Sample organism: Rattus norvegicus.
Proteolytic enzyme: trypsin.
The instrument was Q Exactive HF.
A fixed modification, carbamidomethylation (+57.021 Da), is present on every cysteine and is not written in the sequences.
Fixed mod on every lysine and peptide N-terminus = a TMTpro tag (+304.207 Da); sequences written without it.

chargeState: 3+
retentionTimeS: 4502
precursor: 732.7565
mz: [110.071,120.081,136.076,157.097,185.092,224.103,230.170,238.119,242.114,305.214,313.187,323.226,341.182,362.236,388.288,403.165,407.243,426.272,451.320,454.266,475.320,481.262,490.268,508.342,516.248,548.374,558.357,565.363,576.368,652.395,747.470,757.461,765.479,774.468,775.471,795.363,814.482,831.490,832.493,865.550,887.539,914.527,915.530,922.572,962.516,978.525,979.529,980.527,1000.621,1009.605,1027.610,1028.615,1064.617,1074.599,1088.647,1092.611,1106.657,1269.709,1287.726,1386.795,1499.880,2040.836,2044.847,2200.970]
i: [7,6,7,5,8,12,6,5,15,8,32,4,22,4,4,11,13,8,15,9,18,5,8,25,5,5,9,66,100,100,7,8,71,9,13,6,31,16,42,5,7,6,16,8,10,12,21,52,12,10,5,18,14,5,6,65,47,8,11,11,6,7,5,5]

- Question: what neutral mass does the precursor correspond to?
  2195.248 Da [(m/z − 1.00728) × 3].

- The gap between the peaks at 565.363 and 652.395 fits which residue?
  Delta = 87.032; match: serine (S) (residue mass 87.032).

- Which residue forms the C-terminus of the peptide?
  Lysine (K).

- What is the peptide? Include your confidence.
  GLTPTGM[Oxidation]LPSGVLSGGK - near certain, 99%

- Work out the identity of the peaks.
    157.097 internal-GV
  185.092 internal-PS
  224.103 internal-PSG-18
  242.114 internal-PSG
  305.214 intact tag
  341.182 internal-PSGV
  362.236 b1
  403.165 internal-PTGM[Oxidation]
  451.320 y1
  454.266 internal-PSGVL
  475.320 b2
  508.342 y2
  516.248 internal-PTGM[Oxidation]L
  548.374 a3
  558.357 b3-18
  565.363 y3
  576.368 b3
  652.395 y4
  747.470 y5-18
  765.479 y5
  774.468 b5
  831.490 b6
  914.527 b7-64
  978.525 b7
  1027.610 b8-64

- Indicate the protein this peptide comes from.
  Protein phosphatase 3 catalytic subunit alpha (Ppp3ca, P63329), residues 425 to 441.

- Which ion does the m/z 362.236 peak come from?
  The peak at m/z 362.236 is b1: the first residue (G), charge 1+.